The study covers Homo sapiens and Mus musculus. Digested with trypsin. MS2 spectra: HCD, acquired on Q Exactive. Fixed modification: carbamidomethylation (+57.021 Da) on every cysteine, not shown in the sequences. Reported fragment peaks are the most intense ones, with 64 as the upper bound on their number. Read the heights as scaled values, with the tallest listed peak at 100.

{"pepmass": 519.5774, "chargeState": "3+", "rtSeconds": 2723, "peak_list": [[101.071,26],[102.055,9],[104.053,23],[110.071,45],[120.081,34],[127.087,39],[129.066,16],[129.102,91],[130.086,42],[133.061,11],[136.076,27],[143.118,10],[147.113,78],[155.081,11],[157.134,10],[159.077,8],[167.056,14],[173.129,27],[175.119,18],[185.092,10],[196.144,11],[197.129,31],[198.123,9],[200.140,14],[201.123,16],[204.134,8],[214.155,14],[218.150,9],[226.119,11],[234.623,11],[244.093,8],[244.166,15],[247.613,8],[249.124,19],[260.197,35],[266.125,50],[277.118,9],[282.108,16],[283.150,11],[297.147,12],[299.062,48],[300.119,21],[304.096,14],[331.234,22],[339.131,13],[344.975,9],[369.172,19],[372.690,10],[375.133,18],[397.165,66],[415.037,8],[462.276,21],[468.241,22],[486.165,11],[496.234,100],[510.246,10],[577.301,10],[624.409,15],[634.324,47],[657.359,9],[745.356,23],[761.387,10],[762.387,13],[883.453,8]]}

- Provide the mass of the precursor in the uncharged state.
  1555.710 Da, calculated as (m/z − 1.00728) × 3.

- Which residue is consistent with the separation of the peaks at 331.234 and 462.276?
  A difference of 131.042 is observed; it matches methionine (M), residue mass 131.040.

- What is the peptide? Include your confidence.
  AGHMVPSDQGDMALK
Match confidence: 0.99
Alternatives: none

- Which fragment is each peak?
  101.071 → a2
104.053 → Imm-M
110.071 → Imm-H
129.066 → b2
129.102 → y1-H2O
130.086 → y1-NH3
147.113 → y1
185.092 → internal-PS
197.129 → internal-VP
244.093 → internal-DQ
260.197 → y2
266.125 → b3
282.108 → internal-PSD-H2O
297.147 → b6++
300.119 → internal-PSD
304.096 → internal-GDM
331.234 → y3
369.172 → a4
372.690 → y7-H2O++
375.133 → internal-GDMA
397.165 → b4
462.276 → y4
468.241 → a5
496.234 → b5
577.301 → y5
634.324 → y6
745.356 → y7-NH3
762.387 → y7